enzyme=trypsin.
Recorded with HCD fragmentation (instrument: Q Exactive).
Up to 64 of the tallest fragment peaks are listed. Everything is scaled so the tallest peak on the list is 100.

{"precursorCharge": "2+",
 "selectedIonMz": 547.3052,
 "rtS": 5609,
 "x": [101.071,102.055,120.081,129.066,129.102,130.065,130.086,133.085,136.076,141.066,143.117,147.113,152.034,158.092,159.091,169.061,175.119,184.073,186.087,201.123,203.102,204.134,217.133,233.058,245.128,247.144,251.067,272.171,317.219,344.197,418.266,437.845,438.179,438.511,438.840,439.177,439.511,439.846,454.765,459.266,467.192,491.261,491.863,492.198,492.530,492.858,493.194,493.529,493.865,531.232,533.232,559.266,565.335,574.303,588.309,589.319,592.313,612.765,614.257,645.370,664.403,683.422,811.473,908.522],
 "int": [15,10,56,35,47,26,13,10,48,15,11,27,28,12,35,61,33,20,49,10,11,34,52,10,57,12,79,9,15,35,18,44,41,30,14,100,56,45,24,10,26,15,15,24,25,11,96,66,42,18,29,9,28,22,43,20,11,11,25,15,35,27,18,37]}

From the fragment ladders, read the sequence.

The 2+ precursor at m/z 547.3052 corresponds to a neutral mass of 1092.596 Da.

y series read C-terminus first; origin at water plus a proton (19.018):
y1 147.113: +128.095 = K
y2 204.134: +57.021 = G
y3 317.219: +113.085 = L/I
y4 418.266: +101.047 = T
y5 565.335: +147.069 = F
y6 664.403: +99.068 = V
y7 811.473: +147.070 = F
y8 908.522: +97.049 = P
Final y -> MH+: 185.08 = maybe A + N, or G + Q; order not shown

Sequence with mass gaps: [gap 185.08]PFVFTLGK. L = Leu or Ile.

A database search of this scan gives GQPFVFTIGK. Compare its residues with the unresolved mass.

185.08 Da is GQ, whose residues add up to 185.080.
Peptide mass: 1092.597 Da (calculated).

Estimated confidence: very strong, 99%
Annotated peaks: 147.113 is y1 +K, 204.134 is y2 +G, 317.219 is y3 +I, 418.266 is y4 +T, 565.335 is y5 +F, 664.403 is y6 +V, 811.473 is y7 +F, 908.522 is y8 +P, 454.765 is y8++, 186.087 is b2 +GQ, 129.102 is y1-H2O, 130.086 is y1-NH3, 169.061 is b2-NH3, 158.092 is a2, 344.197 is internal-PFV, 592.313 is internal-PFVFT, 101.071 is Q immonium, 120.081 is F immonium